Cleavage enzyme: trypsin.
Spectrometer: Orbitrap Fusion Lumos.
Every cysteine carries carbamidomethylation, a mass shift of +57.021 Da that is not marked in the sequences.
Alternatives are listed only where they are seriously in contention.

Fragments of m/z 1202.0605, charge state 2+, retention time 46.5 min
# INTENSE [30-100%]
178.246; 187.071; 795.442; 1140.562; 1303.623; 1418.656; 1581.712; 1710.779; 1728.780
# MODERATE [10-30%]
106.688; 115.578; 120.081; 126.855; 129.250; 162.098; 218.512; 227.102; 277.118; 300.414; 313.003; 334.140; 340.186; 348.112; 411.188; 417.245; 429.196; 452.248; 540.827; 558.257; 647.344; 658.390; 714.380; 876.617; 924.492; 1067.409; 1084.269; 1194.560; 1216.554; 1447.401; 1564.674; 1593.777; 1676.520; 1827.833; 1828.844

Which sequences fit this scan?
ELGEFVFYDYSEEHQIIER - very strong, 99%

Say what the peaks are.
120.08 [imm(F)] | 187.07 [GE internal] | 277.12 [EF internal] | 334.14 [GEF internal] | 411.19 [b4-H2O] | 417.25 [y3] | 429.20 [b4] | 558.26 [b5-H2O] | 658.39 [y5] | 795.44 [y6] | 924.49 [y7] | 1140.56 [y9] | 1303.62 [y10] | 1418.66 [y11] | 1564.67 [y12-NH3] | 1581.71 [y12] | 1710.78 [y13-H2O] | 1728.78 [y13] | 1827.83 [y14] | 1828.84 [y14+i]